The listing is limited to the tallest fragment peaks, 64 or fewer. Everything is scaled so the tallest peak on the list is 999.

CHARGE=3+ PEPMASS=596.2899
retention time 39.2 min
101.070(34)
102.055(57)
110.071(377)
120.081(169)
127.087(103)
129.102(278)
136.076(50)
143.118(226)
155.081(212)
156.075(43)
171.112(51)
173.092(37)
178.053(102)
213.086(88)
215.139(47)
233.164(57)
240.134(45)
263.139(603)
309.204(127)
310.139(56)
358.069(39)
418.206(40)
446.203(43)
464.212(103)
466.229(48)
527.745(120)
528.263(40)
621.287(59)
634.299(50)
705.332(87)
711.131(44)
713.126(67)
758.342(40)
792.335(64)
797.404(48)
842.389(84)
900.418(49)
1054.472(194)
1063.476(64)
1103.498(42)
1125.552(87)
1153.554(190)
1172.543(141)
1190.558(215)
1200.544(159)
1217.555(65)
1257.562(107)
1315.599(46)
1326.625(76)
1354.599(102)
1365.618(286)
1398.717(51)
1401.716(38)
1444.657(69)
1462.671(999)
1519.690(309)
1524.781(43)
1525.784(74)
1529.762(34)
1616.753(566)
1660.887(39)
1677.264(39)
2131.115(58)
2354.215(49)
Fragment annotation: 263.139: y2, 634.299: y5, 705.332: y6, 842.389: y7, 1054.472: y9, 527.745: y9^2, 1365.618: y12, 1462.671: y13, 1519.690: y14, 1616.753: y15, 171.112: b2, 1153.554: b12, 1444.657: y13-H2O, 143.118: a2, 127.087: internal PG-CO, 155.081: internal PG, 213.086: internal PD, 310.139: internal PPD, 464.212: internal PGPPD, 621.287: internal PPDVPD, 110.071: imm. H, 120.081: imm. F, 136.076: imm. Y
Top hit: GLPGPPDVPDHAAYHPF
Chance of being right: 99%
PTMs: none; Molecular formula: C84H115N21O23; Calculated mass: 1785.8475 Da; Precursor mass error: +0.2 ppm; Matched intensity: 64%; Backbone bonds with an ion: 9 of 16; Protein: Inter-alpha-trypsin inhibitor heavy chain H4 (ITIH4, Q14624); Organism: Homo sapiens; Measured neutral mass: 1785.848 Da; Order not shown by the fragments: G1-L2, P6-V8, P9-D10, A13-H15, P16-F17

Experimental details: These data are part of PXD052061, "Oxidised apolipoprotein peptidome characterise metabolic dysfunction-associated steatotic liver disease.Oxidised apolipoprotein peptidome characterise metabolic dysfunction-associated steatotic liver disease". Sample from Homo sapiens. Serum extracted with two acetonitrile-based methods (low molecular weight proteomics with trypsin digestion; endogenous peptidomics); untargeted LC-MS/MS on Q Exactive, label free, analysed with PEAKS. Experimental condition: material: serum. The workflow contained no protease digestion step. MS/MS acquired on Q Exactive.